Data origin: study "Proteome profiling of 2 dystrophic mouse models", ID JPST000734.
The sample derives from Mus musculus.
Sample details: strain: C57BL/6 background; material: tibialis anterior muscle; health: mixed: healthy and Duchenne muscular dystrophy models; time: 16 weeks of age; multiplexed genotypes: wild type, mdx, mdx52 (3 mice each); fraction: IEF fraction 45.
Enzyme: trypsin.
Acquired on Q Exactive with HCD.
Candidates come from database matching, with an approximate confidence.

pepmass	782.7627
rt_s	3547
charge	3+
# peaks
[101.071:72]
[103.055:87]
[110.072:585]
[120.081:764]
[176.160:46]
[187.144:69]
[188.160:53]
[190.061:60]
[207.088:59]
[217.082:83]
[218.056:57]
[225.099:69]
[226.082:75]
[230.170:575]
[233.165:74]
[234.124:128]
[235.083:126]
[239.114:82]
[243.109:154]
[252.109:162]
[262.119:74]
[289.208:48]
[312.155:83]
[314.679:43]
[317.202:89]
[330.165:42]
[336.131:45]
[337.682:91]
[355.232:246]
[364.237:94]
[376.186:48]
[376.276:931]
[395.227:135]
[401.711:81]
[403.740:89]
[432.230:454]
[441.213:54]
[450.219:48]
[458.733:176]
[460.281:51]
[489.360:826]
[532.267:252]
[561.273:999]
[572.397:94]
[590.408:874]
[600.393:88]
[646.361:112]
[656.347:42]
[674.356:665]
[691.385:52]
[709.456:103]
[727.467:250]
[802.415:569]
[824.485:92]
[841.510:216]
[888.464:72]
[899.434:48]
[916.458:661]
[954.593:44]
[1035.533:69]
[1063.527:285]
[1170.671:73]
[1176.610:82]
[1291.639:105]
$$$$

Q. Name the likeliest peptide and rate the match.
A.
  (+229.16)-SDEIQNFIDTLNHTLK(+229.16)	0.99

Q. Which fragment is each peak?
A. b3 = 561.273; y1 = 376.276; y3 = 590.408; y2 = 489.360; Imm-F = 120.081; b4 = 674.356; b6 = 916.458; Imm-H = 110.072; tag ion = 230.170; b5 = 802.415; b2 = 432.230; b7 = 1063.527; y4 = 727.467; y4-H2O++ = 355.232; y5 = 841.510; internal NH = 252.109; internal QN = 243.109; internal NF-CO = 234.124; a4 = 646.361; b9 = 1291.639; y4-H2O = 709.456; y3-H2O = 572.397; y4++ = 364.237; y5-NH3 = 824.485; b1 = 317.202; internal DT = 217.082; internal IDT-H2O = 312.155; internal HT = 239.114; b8 = 1176.610; internal NF = 262.119; y8 = 1170.671; Imm-Q = 101.071; a6 = 888.464; a7 = 1035.533; internal FID = 376.186; a1 = 289.208; b6-NH3 = 899.434; y6 = 954.593; internal IDT = 330.165; b4-H2O = 656.347

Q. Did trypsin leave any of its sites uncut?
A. Count: 0.

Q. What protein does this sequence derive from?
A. FSD1-like protein (Fsd1l, Q8BYN5), residues 19 to 34.

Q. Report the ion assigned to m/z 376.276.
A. The m/z 376.276 peak is y1, meaning the last residue (K), charge 1+.